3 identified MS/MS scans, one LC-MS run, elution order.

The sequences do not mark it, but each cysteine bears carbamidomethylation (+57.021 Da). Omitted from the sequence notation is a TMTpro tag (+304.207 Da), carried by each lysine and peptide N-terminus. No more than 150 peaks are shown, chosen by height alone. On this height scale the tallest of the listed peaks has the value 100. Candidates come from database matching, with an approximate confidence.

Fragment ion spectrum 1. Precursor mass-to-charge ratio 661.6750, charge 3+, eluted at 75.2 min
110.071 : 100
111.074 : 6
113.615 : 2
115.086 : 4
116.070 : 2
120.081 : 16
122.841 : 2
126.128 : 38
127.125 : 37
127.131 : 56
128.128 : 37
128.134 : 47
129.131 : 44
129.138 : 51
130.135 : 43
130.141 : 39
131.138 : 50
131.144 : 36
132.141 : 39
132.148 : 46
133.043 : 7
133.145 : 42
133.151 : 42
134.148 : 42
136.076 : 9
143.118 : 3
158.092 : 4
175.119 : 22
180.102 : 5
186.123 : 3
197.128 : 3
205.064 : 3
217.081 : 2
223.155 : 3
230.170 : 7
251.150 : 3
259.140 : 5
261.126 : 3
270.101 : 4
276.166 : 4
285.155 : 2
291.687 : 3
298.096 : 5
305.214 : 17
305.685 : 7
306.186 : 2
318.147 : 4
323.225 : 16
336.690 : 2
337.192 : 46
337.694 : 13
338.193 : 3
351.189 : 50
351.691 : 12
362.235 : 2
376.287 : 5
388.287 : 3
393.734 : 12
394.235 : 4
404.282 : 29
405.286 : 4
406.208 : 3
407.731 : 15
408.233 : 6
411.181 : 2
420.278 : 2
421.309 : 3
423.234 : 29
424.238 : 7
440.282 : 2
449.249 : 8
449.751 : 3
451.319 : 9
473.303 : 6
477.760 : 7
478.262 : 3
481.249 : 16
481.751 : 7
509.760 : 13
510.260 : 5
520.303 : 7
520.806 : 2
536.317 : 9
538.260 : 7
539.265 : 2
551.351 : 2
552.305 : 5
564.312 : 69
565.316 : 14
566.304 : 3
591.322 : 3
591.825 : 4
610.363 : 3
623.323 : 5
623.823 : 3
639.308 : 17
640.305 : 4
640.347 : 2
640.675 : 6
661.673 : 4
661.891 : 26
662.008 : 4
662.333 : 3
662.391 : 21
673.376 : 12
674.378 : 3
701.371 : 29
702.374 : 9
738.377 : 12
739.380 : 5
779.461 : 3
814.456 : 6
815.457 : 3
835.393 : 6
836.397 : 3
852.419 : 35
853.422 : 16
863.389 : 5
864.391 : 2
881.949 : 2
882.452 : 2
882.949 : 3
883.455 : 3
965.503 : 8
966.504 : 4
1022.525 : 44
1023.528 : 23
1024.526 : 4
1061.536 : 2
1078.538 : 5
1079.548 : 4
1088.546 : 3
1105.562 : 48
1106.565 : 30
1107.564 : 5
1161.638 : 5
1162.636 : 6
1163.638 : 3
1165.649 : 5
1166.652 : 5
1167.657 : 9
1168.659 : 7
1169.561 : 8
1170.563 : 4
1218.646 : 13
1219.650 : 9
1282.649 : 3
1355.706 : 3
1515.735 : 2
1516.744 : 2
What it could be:
* VCHLM[Oxidation]GINVTDFTR (99%)
Chemical formula: C79[13C]7H140N22[15N]2O25S2; Explained intensity: 81%; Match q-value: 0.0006; Order not shown by the fragments: none
Explained peaks:
175.119  y1 +R
276.166  y2 +T
423.234  y3 +F
538.260  y4 +D
639.308  y5 +T
738.377  y6 +V
852.419  y7 +N
965.503  y8 +I
1022.525  y9 +G
1169.561  y10 +M[Oxidation]
1282.649  y11 +L
404.282  b1 +V
564.312  b2 +C
701.371  b3 +H
351.189  b3²⁺
814.456  b4 +L
407.731  b4²⁺
481.249  b5²⁺ +M[Oxidation]
509.760  b6²⁺ +G
566.304  b7²⁺ +I
623.323  b8²⁺ +N
158.092  y1-NH3
259.140  y2-NH3
406.208  y3-NH3
835.393  y7-NH3
1105.562  y10-CH4SO
1218.646  y11-CH4SO
1355.706  y12-CH4SO
1515.735  y13-CH4SO
376.287  a1
536.317  a2
673.376  a3
661.673  p³⁺
205.064  int. M[Oxidation]G
217.081  int. TD
223.155  int. HL-CO
251.150  int. HL
261.126  int. LM[Oxidation]
270.101  int. CH-CO
285.155  int. GIN
298.096  int. CH
318.147  int. LM[Oxidation]G
411.181  int. CHL
110.071  imm. H
120.081  imm. F
133.043  imm. C(cam)
305.214  intact tag
126.128  tag reporter
127.125  tag reporter
127.131  tag reporter
128.128  tag reporter
128.134  tag reporter
129.131  tag reporter
129.138  tag reporter
130.135  tag reporter
130.141  tag reporter
131.138  tag reporter
131.144  tag reporter
132.141  tag reporter
132.148  tag reporter
133.145  tag reporter
133.151  tag reporter
134.148  tag reporter
111.074  imm. H M+1
351.691  b3²⁺ M+1
405.286  b1 M+1
408.233  b4²⁺ M+1
424.238  y3 M+1
481.751  b5²⁺ M+1
510.260  b6²⁺ M+1
539.265  y4 M+1
565.316  b2 M+1
623.823  b8²⁺ M+1
662.008  p³⁺ M+1
674.378  a3 M+1
702.374  b3 M+1
739.380  y6 M+1
815.457  b4 M+1
836.397  y7-NH3 M+1
853.422  y7 M+1
966.504  y8 M+1
1023.528  y9 M+1
1024.526  y9 M+2
1106.565  y10-CH4SO M+1
1107.564  y10-CH4SO M+2
1170.563  y10 M+1
1219.650  y11-CH4SO M+1
1516.744  y13-CH4SO M+1

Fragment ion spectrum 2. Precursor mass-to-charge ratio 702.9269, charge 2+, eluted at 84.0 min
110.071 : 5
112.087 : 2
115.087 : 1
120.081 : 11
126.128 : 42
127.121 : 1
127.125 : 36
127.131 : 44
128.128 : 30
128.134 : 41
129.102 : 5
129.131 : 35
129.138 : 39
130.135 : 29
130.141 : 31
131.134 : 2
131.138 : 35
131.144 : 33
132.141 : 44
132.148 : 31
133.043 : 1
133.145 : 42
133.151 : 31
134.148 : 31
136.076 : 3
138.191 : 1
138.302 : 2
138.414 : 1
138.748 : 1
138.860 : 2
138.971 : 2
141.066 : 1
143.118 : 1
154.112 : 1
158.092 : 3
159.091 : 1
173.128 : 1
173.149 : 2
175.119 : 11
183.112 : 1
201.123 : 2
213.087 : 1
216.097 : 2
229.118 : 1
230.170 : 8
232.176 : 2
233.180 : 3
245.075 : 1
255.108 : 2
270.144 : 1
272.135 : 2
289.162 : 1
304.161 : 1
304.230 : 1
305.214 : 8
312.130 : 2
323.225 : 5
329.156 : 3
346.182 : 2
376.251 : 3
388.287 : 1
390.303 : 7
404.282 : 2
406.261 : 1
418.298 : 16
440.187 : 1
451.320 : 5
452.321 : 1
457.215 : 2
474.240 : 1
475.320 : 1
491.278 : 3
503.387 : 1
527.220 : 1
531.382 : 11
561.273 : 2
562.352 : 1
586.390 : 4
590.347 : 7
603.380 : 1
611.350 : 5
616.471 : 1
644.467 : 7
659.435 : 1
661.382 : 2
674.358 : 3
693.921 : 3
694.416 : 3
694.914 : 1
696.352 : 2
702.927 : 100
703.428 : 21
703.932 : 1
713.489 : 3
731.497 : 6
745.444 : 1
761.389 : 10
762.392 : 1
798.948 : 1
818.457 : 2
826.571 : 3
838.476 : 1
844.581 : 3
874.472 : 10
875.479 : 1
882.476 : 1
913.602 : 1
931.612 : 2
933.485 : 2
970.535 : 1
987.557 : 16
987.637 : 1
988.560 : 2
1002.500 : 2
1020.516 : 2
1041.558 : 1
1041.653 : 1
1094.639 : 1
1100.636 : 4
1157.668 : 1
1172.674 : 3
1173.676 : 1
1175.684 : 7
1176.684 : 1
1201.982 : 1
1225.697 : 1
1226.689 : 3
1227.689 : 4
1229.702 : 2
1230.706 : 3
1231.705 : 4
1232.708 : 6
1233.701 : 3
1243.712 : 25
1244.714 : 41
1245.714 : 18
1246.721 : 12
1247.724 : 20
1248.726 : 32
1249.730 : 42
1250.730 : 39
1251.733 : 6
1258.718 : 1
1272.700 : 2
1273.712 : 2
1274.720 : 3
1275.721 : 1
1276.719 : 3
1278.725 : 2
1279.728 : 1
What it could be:
* LLISLSQGNR (99%)
Chemical formula: C55[13C]7H110N16[15N]2O18; Explained intensity: 66%; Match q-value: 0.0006; Order not shown by the fragments: none
Explained peaks:
175.119  y1 +R
289.162  y2 +N
346.182  y3 +G
474.240  y4 +Q
561.273  y5 +S
674.358  y6 +L
761.389  y7 +S
874.472  y8 +I
987.557  y9 +L
418.298  b1 +L
531.382  b2 +L
644.467  b3 +I
731.497  b4 +S
844.581  b5 +L
931.612  b6 +S
158.092  y1-NH3
272.135  y2-NH3
329.156  y3-NH3
457.215  y4-NH3
970.535  y9-NH3
713.489  b4-H2O
826.571  b5-H2O
913.602  b6-H2O
1041.653  b7-H2O
390.303  a1
503.387  a2
616.471  a3
693.921  p-H2O²⁺
702.927  p²⁺
112.087  imm. R-NH3
305.214  intact tag
126.128  tag reporter
127.121  tag reporter
127.125  tag reporter
127.131  tag reporter
128.128  tag reporter
128.134  tag reporter
129.131  tag reporter
129.138  tag reporter
130.135  tag reporter
130.141  tag reporter
131.134  tag reporter
131.138  tag reporter
131.144  tag reporter
132.141  tag reporter
132.148  tag reporter
133.145  tag reporter
133.151  tag reporter
134.148  tag reporter
703.428  p²⁺ M+1
703.932  p²⁺ M+2
762.392  y7 M+1
875.479  y8 M+1
988.560  y9 M+1

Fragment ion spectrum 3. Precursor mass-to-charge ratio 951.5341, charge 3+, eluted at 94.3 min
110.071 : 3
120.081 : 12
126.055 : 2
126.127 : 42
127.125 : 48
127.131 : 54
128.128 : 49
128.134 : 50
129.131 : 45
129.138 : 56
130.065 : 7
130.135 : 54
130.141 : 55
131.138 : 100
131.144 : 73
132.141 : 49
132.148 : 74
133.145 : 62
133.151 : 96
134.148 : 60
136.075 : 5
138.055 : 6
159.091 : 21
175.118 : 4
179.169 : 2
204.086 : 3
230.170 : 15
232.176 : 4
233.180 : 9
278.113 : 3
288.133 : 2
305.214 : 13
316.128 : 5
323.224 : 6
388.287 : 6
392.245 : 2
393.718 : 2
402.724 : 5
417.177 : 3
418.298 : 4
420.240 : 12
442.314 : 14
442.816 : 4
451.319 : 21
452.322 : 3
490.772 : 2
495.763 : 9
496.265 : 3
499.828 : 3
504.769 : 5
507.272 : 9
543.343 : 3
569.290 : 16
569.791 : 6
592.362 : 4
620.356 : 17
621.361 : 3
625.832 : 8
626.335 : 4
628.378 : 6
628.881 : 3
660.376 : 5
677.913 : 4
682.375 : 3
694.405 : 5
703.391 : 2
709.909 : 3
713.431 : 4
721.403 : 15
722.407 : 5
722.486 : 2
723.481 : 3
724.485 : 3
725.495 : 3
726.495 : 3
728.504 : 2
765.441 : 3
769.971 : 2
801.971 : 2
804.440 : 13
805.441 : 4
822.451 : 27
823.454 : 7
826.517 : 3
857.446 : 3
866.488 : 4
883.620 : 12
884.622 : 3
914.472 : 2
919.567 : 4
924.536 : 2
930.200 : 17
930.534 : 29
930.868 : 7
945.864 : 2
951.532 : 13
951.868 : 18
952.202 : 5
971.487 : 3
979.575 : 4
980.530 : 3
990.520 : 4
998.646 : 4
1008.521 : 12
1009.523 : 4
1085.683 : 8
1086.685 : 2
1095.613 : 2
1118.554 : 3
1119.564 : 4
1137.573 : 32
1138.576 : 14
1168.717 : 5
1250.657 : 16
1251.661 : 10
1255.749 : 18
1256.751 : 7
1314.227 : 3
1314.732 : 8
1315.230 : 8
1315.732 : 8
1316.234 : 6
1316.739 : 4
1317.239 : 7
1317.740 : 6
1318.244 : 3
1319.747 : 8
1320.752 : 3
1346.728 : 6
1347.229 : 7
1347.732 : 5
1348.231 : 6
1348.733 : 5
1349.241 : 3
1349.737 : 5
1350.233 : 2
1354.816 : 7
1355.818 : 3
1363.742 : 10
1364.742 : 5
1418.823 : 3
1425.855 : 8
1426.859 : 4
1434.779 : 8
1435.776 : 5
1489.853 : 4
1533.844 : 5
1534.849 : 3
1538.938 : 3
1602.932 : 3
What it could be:
* DSITTWEILAVSM[Oxidation]SDKK (99%)
Chemical formula: C108[13C]21H213N23[15N]6O39S; Explained intensity: 83%; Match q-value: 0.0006; Order not shown by the fragments: S12-M13
Explained peaks:
451.319  y1 +K
883.620  y2 +K
442.314  y2²⁺
998.646  y3 +D
499.828  y3²⁺
1085.683  y4 +S
543.343  y4²⁺
1319.747  y6 +SM[Oxidation]
660.376  y6²⁺
1418.823  y7 +V
709.909  y7²⁺
1489.853  y8 +A
1602.932  y9 +L
801.971  y9²⁺
420.240  b1 +D
507.272  b2 +S
620.356  b3 +I
721.403  b4 +T
822.451  b5 +T
1008.521  b6 +W
1137.573  b7 +E
1250.657  b8 +I
1363.742  b9 +L
1434.779  b10 +A
1533.844  b11 +V
1168.717  y5-CH4SO
1255.749  y6-CH4SO
628.378  y6-CH4SO²⁺
1354.816  y7-CH4SO
677.913  y7-CH4SO²⁺
1425.855  y8-CH4SO
1538.938  y9-CH4SO
769.971  y9-CH4SO²⁺
703.391  b4-H2O
804.440  b5-H2O
990.520  b6-H2O
1119.564  b7-H2O
392.245  a1
592.362  a3
980.530  a6
930.200  p-CH4SO³⁺
951.532  p³⁺
288.133  int. TW
316.128  int. WE
417.177  int. TWE
159.091  imm. W
305.214  intact tag
126.127  tag reporter
127.125  tag reporter
127.131  tag reporter
128.128  tag reporter
128.134  tag reporter
129.131  tag reporter
129.138  tag reporter
130.135  tag reporter
130.141  tag reporter
131.138  tag reporter
131.144  tag reporter
132.141  tag reporter
132.148  tag reporter
133.145  tag reporter
133.151  tag reporter
134.148  tag reporter
442.816  y2²⁺ M+1
452.322  y1 M+1
621.361  b3 M+1
628.881  y6-CH4SO²⁺ M+1
722.407  b4 M+1
805.441  b5-H2O M+1
823.454  b5 M+1
884.622  y2 M+1
930.534  p-CH4SO³⁺ M+1
930.868  p-CH4SO³⁺ M+2
951.868  p³⁺ M+1
952.202  p³⁺ M+2
1009.523  b6 M+1
1086.685  y4 M+1
1138.576  b7 M+1
1251.661  b8 M+1
1256.751  y6-CH4SO M+1
1320.752  y6 M+1
1355.818  y7-CH4SO M+1
1364.742  b9 M+1
1426.859  y8-CH4SO M+1
1435.776  b10 M+1
1534.849  b11 M+1

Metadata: Material from Homo sapiens was analysed. Protein cleavage by trypsin. Fragmentation: HCD; instrument: Orbitrap Exploris 480.